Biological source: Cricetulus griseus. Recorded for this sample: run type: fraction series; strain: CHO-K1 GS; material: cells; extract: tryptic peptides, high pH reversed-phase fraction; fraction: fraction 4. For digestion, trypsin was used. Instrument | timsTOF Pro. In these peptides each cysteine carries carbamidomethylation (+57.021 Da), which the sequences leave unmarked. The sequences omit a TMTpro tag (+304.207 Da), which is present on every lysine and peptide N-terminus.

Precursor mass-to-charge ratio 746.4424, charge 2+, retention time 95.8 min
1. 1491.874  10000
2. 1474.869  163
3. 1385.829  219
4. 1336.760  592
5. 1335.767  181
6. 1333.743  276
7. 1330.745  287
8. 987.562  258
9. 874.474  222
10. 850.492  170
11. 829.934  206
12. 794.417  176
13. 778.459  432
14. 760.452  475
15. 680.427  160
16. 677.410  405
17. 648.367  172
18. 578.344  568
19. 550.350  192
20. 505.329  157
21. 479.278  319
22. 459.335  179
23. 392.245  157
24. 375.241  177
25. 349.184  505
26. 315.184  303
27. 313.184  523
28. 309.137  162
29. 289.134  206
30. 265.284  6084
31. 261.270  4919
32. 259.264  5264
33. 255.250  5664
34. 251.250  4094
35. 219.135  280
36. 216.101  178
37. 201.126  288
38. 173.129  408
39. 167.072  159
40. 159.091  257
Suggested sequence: SILGVSQQSLR
Probability correct: 0.45
Lower-ranked matches: other - 0.55
Measured neutral mass: 1490.870 Da
Peaks accounted for: y3 375.241, b1 392.245, b2 505.329, y8 874.474, y9 987.562, prec 1491.874